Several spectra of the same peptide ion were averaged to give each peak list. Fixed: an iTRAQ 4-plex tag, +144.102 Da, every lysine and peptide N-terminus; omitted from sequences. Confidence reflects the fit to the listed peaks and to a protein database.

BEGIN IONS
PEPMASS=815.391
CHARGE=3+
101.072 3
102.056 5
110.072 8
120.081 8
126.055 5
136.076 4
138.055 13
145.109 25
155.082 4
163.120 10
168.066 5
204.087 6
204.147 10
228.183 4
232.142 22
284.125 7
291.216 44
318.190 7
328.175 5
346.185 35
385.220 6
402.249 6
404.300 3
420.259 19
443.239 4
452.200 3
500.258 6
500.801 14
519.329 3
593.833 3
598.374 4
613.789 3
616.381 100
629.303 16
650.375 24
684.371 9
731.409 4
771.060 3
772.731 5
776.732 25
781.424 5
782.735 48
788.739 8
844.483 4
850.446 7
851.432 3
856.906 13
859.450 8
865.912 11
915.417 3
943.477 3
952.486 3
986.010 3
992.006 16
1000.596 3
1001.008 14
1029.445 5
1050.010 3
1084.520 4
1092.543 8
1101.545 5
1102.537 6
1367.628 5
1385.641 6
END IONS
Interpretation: SNPGESS(+79.97)FDLADRLDPVEK
Match probability: 0.65
Other possibilities: SNPGES(+79.97)SFDLADRLDPVEK (confidence 0.30)
Too few site-determining ions to place the modification firmly.
Fragment ions for the first candidate: 102.056 imm E | 120.081 imm F | 145.109 cleaved tag | 155.082 int PG | 204.147 a1 | 232.142 b1 | 284.125 int PGE | 291.216 y1 | 318.190 a2 | 328.175 b2-H2O | 346.185 b2 | 385.220 int DRL | 402.249 y2-H2O | 420.259 y2 | 443.239 b3 | 500.258 b4 | 500.801 y7^2 | 519.329 y3 | 593.833 y9^2 | 598.374 y4-H2O | 616.381 y4 | 629.303 b5 | 650.375 y10^2 | 731.409 y5 | 781.424 y12^2 | 782.735 precursor-H3PO4^3 | 859.450 y14-H3PO4^2 | 865.912 b15-H3PO4^2 | 952.486 y16-H3PO4^2 | 1000.596 y7 | 1001.008 y17-H3PO4^2

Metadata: The sample under study is from Mus musculus. Which fragmentation method? HCD.